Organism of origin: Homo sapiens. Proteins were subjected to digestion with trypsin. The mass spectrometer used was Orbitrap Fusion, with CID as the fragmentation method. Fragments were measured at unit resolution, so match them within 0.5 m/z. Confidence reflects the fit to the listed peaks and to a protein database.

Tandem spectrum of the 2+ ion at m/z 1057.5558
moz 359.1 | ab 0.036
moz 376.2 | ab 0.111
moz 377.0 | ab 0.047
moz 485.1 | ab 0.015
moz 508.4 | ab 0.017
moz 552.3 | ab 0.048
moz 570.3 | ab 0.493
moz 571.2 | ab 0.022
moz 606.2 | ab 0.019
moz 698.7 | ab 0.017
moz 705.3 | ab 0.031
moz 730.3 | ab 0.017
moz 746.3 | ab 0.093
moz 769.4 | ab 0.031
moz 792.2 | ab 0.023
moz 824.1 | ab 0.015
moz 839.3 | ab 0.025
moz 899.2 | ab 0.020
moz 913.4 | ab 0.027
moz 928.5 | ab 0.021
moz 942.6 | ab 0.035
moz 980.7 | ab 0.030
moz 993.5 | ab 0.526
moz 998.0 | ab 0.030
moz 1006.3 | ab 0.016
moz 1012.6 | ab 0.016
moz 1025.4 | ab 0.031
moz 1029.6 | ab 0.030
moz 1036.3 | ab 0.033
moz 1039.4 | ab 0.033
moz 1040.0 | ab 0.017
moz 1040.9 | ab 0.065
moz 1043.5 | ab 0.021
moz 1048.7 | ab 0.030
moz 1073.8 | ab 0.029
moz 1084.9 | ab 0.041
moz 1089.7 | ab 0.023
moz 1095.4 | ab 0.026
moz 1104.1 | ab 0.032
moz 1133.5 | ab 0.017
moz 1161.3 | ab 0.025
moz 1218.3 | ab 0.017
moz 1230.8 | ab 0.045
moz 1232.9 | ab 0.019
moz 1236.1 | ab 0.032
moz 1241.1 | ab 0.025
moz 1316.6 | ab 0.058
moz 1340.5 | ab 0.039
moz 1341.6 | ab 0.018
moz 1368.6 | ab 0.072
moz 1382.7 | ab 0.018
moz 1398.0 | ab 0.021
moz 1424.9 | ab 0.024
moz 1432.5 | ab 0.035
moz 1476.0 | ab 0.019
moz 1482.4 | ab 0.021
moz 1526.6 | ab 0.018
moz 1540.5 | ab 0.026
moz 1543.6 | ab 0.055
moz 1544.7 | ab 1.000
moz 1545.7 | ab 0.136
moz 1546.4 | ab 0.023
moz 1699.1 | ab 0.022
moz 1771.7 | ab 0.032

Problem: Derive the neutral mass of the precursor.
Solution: 2113.097 Da, calculated as (m/z − 1.00728) × 2.

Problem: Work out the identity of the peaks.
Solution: 359.1 = y1-NH3; 376.2 = y1; 552.3 = y3-H2O; 570.3 = y3; 571.2 = y3+i; 746.3 = b5; 913.4 = y6; 942.6 = b7; 1048.7 = precursor-H2O^2; 1316.6 = b10; 1368.6 = y10; 1526.6 = b12-H2O; 1544.7 = b12; 1545.7 = b12+i

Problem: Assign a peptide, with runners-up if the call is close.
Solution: [TMT6plex]-WSGGEPVC[Carbamidomethyl]VDIDPPK[TMT6plex] (near certain, 99%)

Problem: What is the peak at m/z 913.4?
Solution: The identity of the m/z 913.4 peak is y6: the last 6 residues (DIDPPK), charge 1+.

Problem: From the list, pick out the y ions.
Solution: y1, y3, y6 and y10.

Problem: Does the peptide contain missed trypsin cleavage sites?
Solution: Zero.

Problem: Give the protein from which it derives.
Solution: Sushi repeat-containing protein SRPX2 (SRPX2, O60687), residues 169 to 183.